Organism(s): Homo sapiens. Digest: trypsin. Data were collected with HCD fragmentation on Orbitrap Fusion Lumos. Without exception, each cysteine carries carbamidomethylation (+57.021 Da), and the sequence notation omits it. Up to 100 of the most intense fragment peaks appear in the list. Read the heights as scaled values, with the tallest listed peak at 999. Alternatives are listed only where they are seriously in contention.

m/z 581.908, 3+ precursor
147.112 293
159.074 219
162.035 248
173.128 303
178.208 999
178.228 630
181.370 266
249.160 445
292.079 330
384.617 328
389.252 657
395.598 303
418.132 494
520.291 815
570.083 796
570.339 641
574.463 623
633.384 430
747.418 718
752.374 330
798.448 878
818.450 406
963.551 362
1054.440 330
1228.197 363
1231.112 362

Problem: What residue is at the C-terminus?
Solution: That is lysine (K).

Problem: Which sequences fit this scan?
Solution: MCACENCANLMK(gg)K
How sure: high, 98%

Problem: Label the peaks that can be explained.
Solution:
- y1+, 147.11
- b2+, 292.08
- y2+, 389.25
- y3+, 520.29
- y4+, 633.38
- y5+, 747.42
- y6+, 818.45

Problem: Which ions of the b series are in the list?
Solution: b2.